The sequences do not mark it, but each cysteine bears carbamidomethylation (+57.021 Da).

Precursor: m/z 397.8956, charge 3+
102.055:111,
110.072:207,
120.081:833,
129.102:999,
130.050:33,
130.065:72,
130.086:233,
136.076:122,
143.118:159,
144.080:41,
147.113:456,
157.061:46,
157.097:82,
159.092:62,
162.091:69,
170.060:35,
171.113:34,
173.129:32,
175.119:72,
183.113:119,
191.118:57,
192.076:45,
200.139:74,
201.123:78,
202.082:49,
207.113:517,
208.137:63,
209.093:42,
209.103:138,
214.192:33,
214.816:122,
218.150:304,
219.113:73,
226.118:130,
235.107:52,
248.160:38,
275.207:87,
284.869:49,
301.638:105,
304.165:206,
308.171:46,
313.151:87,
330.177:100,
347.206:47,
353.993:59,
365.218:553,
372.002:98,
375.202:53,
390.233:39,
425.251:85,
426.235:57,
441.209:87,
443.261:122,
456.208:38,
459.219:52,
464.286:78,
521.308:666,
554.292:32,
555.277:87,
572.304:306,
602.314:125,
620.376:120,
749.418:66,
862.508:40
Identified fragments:
147.113  y1 +K
218.150  y2 +A
365.218  y3 +F
183.113  y3^2+
464.286  y4 +V
521.308  y5 +G
620.376  y6 +V
749.418  y7 +E
862.508  y8 +I
202.082  b2 +SN
330.177  b3 +K
443.261  b4 +I
572.304  b5 +E
129.102  y1-H2O
130.086  y1-NH3
200.139  y2-H2O
201.123  y2-NH3
347.206  y3-H2O
313.151  b3-NH3
425.251  b4-H2O
426.235  b4-NH3
554.292  b5-H2O
555.277  b5-NH3
157.097  int VG
191.118  int FA-CO
219.113  int FA
304.165  int GVF
375.202  int GVFA
102.055  E immonium
120.081  F immonium
Proposed peptide: SNKIEVGVFAK, firm, 99%
Mods: none
Molecular formula: C54H90N14O16
Calculated mass: 1190.6659 Da
Precursor error: -0.8 ppm
Matched intensity: 68%
Order taken from the database: S1-N2

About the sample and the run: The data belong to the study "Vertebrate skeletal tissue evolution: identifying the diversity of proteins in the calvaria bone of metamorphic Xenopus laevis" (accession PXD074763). Derived from Xenopus laevis. Experimental condition: material: calvaria bone (frontoparietal); time: stage NF60 (metamorphic tadpole). Cleaved with trypsin. Run on Q Exactive HF-X. Processing: isotope clusters collapsed and converted to charge 1; other peaks left as measured.